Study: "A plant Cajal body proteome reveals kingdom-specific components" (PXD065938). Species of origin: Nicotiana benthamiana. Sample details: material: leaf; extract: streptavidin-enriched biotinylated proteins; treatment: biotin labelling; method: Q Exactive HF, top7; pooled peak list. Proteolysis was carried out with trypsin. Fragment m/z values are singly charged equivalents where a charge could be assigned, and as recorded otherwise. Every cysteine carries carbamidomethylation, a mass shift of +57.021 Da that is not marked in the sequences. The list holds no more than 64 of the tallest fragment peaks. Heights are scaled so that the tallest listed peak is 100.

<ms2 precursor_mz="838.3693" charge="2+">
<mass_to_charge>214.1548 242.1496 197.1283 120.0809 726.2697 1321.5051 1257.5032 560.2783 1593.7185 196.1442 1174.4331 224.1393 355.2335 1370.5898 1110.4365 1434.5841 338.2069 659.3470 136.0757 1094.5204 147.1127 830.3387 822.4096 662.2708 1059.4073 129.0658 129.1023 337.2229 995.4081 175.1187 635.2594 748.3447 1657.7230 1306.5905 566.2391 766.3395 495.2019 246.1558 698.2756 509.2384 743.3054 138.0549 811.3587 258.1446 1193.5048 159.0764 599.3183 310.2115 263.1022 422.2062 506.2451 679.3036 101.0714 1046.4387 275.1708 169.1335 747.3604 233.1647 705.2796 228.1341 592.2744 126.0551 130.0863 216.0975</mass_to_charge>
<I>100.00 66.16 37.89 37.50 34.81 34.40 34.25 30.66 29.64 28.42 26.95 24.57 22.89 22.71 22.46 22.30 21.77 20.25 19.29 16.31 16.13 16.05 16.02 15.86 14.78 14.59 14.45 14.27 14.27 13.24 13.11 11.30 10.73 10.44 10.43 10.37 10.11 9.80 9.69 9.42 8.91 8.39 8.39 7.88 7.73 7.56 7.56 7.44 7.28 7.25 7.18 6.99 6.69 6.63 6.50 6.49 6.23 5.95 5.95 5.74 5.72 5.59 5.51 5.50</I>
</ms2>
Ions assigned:
101.0714	a1
120.0809	Imm-F
129.1023	y1-H2O
130.0863	y1-NH3
147.1127	y1
214.1548	a2
224.1393	b2-H2O
242.1496	b2
258.1446	y2-NH3
263.1022	int(FD)
275.1708	y2
337.2229	b3-H2O
338.2069	b3-NH3
355.2335	b3
422.2062	y3
509.2384	y4
592.2744	y5-CH4SO
599.3183	b5-H2O
679.3036	y6-CH4SO
743.3054	y6
766.3395	y7-CH4SO
830.3387	y7
995.4081	y9-CH4SO
1059.4073	y9
1110.4365	y10-CH4SO
1174.4331	y10
1257.5032	y11-CH4SO
1321.5051	y11
1370.5898	y12-CH4SO
1434.5841	y12
Suggested sequence: QIIFDNDSSM(+15.99)SM(+15.99)QK (very high, 99%)
Modified residues: oxidation on M10 and oxidation on M12
Theoretical neutral mass: 1674.7229 Da
Precursor error: +0.7 ppm
Explained intensity: 57%
Cleavages seen: 10 of 13
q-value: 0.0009
Precursor neutral mass: 1674.724 Da
Residues whose order the peaks leave open: Q1-I2, N6-D7, S9-M10